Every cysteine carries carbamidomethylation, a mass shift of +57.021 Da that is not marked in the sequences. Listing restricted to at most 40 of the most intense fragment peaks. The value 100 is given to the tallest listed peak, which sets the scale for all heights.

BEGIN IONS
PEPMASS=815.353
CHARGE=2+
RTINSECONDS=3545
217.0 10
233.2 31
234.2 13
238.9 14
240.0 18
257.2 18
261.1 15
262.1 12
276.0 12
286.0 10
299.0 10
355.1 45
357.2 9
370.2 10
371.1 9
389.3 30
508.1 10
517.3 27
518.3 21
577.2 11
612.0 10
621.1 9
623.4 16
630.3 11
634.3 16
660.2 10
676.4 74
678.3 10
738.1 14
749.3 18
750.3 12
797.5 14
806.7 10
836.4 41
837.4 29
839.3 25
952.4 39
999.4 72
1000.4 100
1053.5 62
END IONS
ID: DTSCLTLTDDTEMK
Probability correct: 0.99
Formula: C64H108N16O29S2
Theoretical neutral mass: 1628.6910 Da
Share of listed intensity explained: 26%
Cleavages seen: 7 of 13
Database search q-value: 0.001
Precursor neutral mass: 1628.691 Da
Fragment ions: b2 (217.0), y2-NH3 (261.1), a3 (276.0), b3-H2O (286.0), y4 (508.1), b5 (577.2), y5 (623.4), b6-H2O (660.2), b6 (678.3), y6 (738.1), y7 (839.3), y8 (952.4), y9 (1053.5)

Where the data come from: The analysed material came from Mus musculus. The sample: material: oncogene-expressing (E1A, HRas G12V) mouse embryonic fibroblasts; genotype: Rnf144b knockdown (shRNA); medium: DMEM with 10% FBS. Protease for the digest: trypsin. Fragmentation: HCD; instrument: Orbitrap Eclipse. Fragment masses are of low resolution, good to about 0.5 m/z.